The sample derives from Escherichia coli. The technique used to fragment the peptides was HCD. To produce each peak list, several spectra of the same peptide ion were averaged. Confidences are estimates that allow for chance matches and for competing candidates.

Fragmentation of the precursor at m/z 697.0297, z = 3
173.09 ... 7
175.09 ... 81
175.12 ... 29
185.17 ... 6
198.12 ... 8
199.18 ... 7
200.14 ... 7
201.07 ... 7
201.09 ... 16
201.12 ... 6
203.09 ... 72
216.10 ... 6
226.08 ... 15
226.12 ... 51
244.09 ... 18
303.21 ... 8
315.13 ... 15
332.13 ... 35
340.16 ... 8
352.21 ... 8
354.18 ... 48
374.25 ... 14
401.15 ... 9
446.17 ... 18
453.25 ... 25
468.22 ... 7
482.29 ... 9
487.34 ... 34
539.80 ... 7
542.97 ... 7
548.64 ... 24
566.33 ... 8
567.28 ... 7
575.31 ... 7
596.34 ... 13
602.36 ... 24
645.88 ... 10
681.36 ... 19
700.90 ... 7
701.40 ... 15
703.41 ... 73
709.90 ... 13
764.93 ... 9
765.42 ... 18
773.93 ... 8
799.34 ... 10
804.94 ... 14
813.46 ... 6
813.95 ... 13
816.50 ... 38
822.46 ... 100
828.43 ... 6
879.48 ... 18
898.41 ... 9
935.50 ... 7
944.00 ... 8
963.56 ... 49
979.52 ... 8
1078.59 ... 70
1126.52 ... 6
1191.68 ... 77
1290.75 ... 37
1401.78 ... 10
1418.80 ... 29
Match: MAENPQQVLDFLTDLAKR
Chance of being right: 99%
PTMs: none; Calculated monoisotopic mass: 2088.0674 Da; Share of listed intensity explained: 93%; Bonds covered: 17 of 17; Protein match: Oligopeptidase A (prlC, P27298); Position in protein: 287-304; Species: Escherichia coli
Peak labels:
- y14++, 822.46
- a2, 175.09
- y10, 1191.68
- y6, 703.41
- b2, 203.09
- y9, 1078.59
- internal PQ, 226.12
- y8, 963.56
- internal PQQ, 354.18
- y7, 816.50
- y11, 1290.75
- b3, 332.13
- y4, 487.34
- y1, 175.12
- y12, 1418.80
- internal PQQV, 453.25
- y5, 602.36
- internal PQQVLD, 681.36
- y15++, 879.48
- b4, 446.17
- y13-NH3++, 765.42
- internal EN, 244.09
- internal AE, 201.09
- internal EN-H2O, 226.08
- internal AEN, 315.13
- y12-NH3++, 701.40
- y3, 374.25
- y12++, 709.90
- y10++, 596.34
- y14-NH3++, 813.95
- b7, 799.34
- y11++, 645.88
- y12-NH3, 1401.78
- y13-H2O++, 764.93
- y8++, 482.29
- b8, 898.41
- internal PQQVL, 566.33
- y17++, 979.52
- y6++, 352.21
- y13++, 773.93
- internal NPQ, 340.16
- y2, 303.21
- internal PQ-CO, 198.12
- y16++, 944.00
- y12-H2O++, 700.90
- internal NPQQ, 468.22
- y9++, 539.80
- y16-NH3++, 935.50
- internal AK, 200.14
- internal AE-CO, 173.09
- y14-H2O++, 813.46
- b10, 1126.52
- internal EN-CO, 216.10